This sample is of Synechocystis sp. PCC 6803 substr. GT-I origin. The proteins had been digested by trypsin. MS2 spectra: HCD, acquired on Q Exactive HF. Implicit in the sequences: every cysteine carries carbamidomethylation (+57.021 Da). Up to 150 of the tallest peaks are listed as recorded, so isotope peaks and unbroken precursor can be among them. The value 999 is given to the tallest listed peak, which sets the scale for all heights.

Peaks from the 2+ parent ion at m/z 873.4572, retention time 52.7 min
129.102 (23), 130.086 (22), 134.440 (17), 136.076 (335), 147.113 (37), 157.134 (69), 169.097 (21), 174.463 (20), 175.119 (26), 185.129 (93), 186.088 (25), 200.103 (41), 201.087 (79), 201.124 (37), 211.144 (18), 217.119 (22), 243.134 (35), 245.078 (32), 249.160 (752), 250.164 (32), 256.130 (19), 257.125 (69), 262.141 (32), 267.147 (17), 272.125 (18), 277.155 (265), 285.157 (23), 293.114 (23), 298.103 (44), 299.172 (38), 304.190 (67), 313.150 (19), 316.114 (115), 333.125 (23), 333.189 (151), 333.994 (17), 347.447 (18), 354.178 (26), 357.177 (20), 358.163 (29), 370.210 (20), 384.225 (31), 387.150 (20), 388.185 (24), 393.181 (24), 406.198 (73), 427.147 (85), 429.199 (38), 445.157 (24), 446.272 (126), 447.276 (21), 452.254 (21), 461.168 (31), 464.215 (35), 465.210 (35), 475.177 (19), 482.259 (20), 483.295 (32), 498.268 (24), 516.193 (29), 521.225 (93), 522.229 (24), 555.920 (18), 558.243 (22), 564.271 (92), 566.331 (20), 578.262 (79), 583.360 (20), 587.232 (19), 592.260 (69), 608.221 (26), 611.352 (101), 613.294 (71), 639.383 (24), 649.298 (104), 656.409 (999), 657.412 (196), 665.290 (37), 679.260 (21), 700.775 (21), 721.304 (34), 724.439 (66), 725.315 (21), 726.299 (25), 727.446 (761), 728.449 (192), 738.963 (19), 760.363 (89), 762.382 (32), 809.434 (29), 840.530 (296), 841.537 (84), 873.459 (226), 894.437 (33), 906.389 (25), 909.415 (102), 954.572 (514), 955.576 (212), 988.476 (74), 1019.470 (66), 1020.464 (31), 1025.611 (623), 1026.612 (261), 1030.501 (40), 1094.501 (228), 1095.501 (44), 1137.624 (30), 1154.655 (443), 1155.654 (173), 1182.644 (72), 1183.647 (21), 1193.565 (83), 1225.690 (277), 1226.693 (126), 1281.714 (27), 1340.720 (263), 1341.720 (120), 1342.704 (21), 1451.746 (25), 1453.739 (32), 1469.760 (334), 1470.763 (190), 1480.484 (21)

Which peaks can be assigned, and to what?
175.119 y1+ +R, 333.189 y3+ +GT, 446.272 y4+ +L, 656.409 y6+ +PI, 727.446 y7+ +A, 840.530 y8+ +L, 954.572 y9+ +N, 1025.611 y10+ +A, 1154.655 y11+ +E, 1225.690 y12+ +A, 1340.720 y13+ +D, 1469.760 y14+ +E, 277.155 b2+ +YI, 406.198 b3+ +E, 521.225 b4+ +D, 592.260 b5+ +A, 721.304 b6+ +E, 906.389 b8+ +AN, 1019.470 b9+ +L, 639.383 y6-NH3+, 1137.624 y11-NH3+, 1451.746 y14-H2O+, 388.185 b3-H2O+, 249.160 a2+, 564.271 a5+, 873.459 prec++, 157.134 int. LA-CO, 169.097 int. AP, 185.129 int. LA, 186.088 int. AN, 201.087 int. AE, 211.144 int. PI, 243.134 int. IE, 245.078 int. ED, 272.125 int. AEA, 298.103 int. EDA-H2O, 299.172 int. ANL, 316.114 int. EDA, 358.163 int. IED, 370.210 int. ANLA, 387.150 int. DAEA, 429.199 int. IEDA, 445.157 int. EDAE, 136.076 Y immonium, 250.164 a2+ 13C, 447.276 y4+ 13C, 522.229 b4+ 13C, 657.412 y6+ 13C, 728.449 y7+ 13C, 841.537 y8+ 13C, 955.576 y9+ 13C, 1026.612 y10+ 13C, 1155.654 y11+ 13C, 1226.693 y12+ 13C, 1341.720 y13+ 13C, 1470.763 y14+ 13C

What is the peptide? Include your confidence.
- YIEDAEANLAPILGTR	near certain

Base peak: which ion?
m/z 656.409 = y6+; the last 6 residues (PILGTR), charge 1+.

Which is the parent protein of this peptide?
Slr0912 protein (slr0912, Q55376), residues 84 to 99.

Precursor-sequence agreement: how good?
From the calculated m/z, 873.4571, an error of +0.2 ppm follows.

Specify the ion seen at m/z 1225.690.
The peak at m/z 1225.690 comes from y12+, that is, the last 12 residues (AEANLAPILGTR), charge 1+.